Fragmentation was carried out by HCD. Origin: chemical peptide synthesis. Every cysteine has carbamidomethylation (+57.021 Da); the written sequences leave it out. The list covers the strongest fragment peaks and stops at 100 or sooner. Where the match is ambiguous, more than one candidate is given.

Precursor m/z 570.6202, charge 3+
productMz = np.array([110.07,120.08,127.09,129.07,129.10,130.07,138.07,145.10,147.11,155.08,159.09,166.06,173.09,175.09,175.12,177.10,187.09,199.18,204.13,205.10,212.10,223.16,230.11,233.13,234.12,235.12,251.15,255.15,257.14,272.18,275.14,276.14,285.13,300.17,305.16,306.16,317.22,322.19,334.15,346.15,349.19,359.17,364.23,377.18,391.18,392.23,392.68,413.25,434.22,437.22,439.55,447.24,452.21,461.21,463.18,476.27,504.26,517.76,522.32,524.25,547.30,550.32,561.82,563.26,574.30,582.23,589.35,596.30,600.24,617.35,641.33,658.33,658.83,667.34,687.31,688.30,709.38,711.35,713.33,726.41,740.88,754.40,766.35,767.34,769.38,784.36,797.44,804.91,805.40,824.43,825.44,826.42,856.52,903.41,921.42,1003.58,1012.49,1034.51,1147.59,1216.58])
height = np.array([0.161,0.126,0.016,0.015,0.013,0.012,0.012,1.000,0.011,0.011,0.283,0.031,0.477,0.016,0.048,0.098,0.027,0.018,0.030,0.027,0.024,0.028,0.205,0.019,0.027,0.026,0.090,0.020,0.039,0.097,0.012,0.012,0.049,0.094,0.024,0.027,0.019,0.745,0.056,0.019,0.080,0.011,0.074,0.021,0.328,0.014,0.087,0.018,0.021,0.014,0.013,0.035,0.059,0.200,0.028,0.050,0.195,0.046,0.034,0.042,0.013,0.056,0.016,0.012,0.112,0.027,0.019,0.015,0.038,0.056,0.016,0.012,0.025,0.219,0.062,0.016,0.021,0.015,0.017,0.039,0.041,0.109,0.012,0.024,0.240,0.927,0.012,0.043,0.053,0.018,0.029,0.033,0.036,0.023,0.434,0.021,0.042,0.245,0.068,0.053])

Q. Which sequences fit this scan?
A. TAGFWIIHPYSDFR
Assignment confidence: confident

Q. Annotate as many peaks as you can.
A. y1 (175.12), y2 (322.19), y4 (524.25), y5 (687.31), y6 (784.36), y6^2 (392.68), y7 (921.42), y7^2 (461.21), y8 (1034.51), y8^2 (517.76), y9 (1147.59), y9^2 (574.30), y10^2 (667.34), y11^2 (740.88), y12^2 (769.38), y13^2 (804.91), b2 (173.09), b3 (230.11), b4 (377.18), b5 (563.26), y2-NH3 (305.16), y6-H2O (766.35), y6-NH3 (767.34), y7-H2O (903.41), y7-H2O^2 (452.21), y10-NH3^2 (658.83), b2-H2O (155.08), b3-H2O (212.10), b4-H2O (359.17), b6-H2O (658.33), a2 (145.10), a4 (349.19), int AG (129.07), int GF-CO (177.10), int GF (205.10), int IH-CO (223.16), int HP (235.12), int IH (251.15), int WI-CO (272.18), int AGF (276.14), int WI (300.17), int FW-CO (306.16), int FW (334.15), int IIH (364.23), int GFW (391.18), int WII (413.25), int FWI (447.24), int GFWI (504.26), int WIIH (550.32), H immonium (110.07), F immonium (120.08), W immonium (159.09), y13^2 M+1 (805.40)

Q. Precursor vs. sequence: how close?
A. m/z (calc) = 570.6193; error = +1.5 ppm.